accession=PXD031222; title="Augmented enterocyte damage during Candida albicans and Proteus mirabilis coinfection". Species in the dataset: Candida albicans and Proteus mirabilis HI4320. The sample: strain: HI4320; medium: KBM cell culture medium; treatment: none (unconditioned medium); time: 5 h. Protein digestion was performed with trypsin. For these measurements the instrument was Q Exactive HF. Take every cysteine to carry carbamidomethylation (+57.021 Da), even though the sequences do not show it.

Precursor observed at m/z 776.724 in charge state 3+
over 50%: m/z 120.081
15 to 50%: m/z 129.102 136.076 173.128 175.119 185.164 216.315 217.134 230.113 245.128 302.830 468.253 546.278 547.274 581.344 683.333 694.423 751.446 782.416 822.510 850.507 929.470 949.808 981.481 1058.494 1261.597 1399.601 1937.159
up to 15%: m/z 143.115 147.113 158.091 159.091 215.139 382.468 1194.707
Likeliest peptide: (+26)-RGVEIIGVSMDSEFVHNAWR
ID confidence: 0.75
Neutral mass: 2327.150 Da
Fragment ions: 120.081 immonium F, 158.091 y1-NH3+, 159.091 immonium W, 175.119 y1+, 468.253 b4+, 546.278 y4+, 581.344 b5+, 683.333 y5+, 694.423 b6+, 751.446 b7+, 782.416 y6+, 850.507 b8+, 929.470 y7+